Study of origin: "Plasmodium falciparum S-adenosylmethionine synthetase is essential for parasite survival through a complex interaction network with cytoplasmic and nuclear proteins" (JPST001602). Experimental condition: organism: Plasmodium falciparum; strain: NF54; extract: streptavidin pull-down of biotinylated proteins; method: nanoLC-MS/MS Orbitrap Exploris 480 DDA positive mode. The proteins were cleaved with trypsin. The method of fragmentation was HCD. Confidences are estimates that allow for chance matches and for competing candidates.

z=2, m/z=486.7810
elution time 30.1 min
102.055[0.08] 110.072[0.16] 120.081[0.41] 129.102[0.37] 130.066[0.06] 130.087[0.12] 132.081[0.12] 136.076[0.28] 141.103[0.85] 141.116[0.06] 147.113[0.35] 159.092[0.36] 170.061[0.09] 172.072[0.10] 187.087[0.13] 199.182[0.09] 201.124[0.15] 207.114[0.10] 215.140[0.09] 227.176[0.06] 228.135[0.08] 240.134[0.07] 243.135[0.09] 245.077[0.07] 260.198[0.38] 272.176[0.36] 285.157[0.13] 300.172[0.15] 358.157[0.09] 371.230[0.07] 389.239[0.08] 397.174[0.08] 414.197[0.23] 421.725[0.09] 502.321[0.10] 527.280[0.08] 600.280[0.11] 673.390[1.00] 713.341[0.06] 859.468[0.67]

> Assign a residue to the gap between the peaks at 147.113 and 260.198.
Gap of 113.085 observed, consistent with residue mass 113.084 for leucine or isoleucine (L/I).

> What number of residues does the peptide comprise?
The peptide is 8 residues long.

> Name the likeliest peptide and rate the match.
1) IWGNLEIK: high, 99%

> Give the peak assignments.
102.055 [E immonium], 129.102 [y1-H2O+], 130.087 [y1-NH3+], 147.113 [y1+], 159.092 [W immonium], 172.072 [int(GN)], 215.140 [int(LE-CO)], 228.135 [int(NL)], 243.135 [int(LE)], 260.198 [y2+], 272.176 [a2+], 285.157 [int(GNL)], 300.172 [b2+], 371.230 [y3-H2O+], 389.239 [y3+], 414.197 [int(GNLE)], 421.725 [y7-NH3++], 502.321 [y4+], 673.390 [y6+], 859.468 [y7+]